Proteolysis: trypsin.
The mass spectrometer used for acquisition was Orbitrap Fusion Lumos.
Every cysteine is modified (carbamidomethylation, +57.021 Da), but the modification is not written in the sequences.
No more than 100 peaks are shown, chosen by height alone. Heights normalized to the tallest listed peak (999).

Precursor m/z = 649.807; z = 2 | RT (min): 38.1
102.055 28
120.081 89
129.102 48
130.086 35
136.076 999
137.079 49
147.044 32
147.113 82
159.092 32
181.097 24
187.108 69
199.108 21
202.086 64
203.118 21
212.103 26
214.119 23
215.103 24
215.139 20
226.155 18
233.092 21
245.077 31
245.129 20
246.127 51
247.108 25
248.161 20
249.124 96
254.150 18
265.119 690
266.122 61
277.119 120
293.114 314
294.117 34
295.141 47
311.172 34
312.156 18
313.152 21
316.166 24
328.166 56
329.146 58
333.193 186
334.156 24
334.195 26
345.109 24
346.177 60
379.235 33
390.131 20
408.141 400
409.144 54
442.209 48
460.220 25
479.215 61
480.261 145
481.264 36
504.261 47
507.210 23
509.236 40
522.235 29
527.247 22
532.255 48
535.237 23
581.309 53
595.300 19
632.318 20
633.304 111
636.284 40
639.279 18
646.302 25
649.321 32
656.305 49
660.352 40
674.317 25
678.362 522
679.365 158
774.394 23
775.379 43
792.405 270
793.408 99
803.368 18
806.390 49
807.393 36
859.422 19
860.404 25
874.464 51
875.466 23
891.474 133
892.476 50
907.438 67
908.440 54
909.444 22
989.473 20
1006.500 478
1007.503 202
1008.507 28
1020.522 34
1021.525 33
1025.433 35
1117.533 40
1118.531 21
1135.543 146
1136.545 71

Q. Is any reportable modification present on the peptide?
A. Negative.

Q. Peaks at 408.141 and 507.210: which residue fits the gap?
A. Subtraction gives 99.069, which matches the residue mass of valine (V) (99.068).

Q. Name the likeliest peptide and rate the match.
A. YEDVNPTFWK [near certain, 99%]

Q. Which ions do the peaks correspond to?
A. 147.113 y1; 333.193 y2; 480.261 y3; 581.309 y4; 678.362 y5; 792.405 y6; 891.474 y7; 1006.500 y8; 1135.543 y9; 293.114 b2; 408.141 b3; 507.210 b4; 129.102 y1-18; 130.086 y1-17; 316.166 y2-17; 660.352 y5-18; 774.394 y6-18; 775.379 y6-17; 989.473 y8-17; 1117.533 y9-18; 390.131 b3-18; 265.119 a2; 479.215 a4; 181.097 internal PT-18; 187.108 internal DV-28; 199.108 internal PT; 212.103 internal NP; 214.119 internal VN; 215.103 internal DV; 245.077 internal ED; 249.124 internal TF; 295.141 internal NPT-18; 311.172 internal VNP; 313.152 internal NPT; 328.166 internal PTF-18; 329.146 internal DVN; 334.156 internal FW; 346.177 internal PTF; 460.220 internal NPTF; 532.255 internal PTFW; 102.055 imm. E; 120.081 imm. F; 136.076 imm. Y; 159.092 imm. W; 137.079 imm. Y iso1; 266.122 a2 iso1; 294.117 b2 iso1; 334.195 y2 iso1; 409.144 b3 iso1; 481.264 y3 iso1; 679.365 y5 iso1; 793.408 y6 iso1; 892.476 y7 iso1; 1007.503 y8 iso1; 1008.507 y8 iso2; 1118.531 y9-18 iso1; 1136.545 y9 iso1

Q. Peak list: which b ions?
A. b2, b3 and b4.

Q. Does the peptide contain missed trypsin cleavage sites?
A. It has none.